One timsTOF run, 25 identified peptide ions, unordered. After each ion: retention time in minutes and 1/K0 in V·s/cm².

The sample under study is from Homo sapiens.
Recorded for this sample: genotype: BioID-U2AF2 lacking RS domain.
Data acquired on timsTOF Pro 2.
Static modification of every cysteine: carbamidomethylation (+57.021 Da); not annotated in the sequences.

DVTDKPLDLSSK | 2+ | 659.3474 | 45.8 min | 0.975
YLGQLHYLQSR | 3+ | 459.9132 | 52.9 min | 0.785
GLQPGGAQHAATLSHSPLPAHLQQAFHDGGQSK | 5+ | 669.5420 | 55.9 min | 0.955
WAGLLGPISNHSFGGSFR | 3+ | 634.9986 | 80.4 min | 0.884
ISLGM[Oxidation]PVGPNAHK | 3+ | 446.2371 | 40.8 min | 0.764
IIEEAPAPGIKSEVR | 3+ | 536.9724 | 48.1 min | 0.913
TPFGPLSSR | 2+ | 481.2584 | 50.4 min | 0.845
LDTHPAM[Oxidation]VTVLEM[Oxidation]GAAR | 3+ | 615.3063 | 55.1 min | 0.923
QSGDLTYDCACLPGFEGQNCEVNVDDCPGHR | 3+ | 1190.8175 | 71.5 min | 1.096
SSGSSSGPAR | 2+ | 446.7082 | 8.3 min | 0.771
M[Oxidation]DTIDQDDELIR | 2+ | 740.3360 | 56.8 min | 1.015
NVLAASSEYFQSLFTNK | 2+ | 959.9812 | 95.8 min | 1.156
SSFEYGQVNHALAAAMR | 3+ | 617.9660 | 65.8 min | 0.923
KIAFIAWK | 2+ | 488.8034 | 59.8 min | 0.859
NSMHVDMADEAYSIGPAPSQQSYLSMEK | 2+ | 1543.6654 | 74.2 min | 1.400
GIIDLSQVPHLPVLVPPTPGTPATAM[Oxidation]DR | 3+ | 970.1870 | 97.2 min | 1.048
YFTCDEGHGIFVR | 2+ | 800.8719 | 57.3 min | 1.079
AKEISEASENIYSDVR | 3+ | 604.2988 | 50.0 min | 0.898
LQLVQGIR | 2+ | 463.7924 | 56.1 min | 0.847
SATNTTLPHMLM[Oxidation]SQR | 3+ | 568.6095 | 48.8 min | 0.855
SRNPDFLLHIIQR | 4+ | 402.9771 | 67.6 min | 0.799
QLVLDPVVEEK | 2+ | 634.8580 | 65.0 min | 0.994
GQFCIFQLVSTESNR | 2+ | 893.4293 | 87.3 min | 1.088
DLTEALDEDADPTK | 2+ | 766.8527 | 63.6 min | 1.028
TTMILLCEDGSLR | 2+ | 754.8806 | 72.7 min | 1.042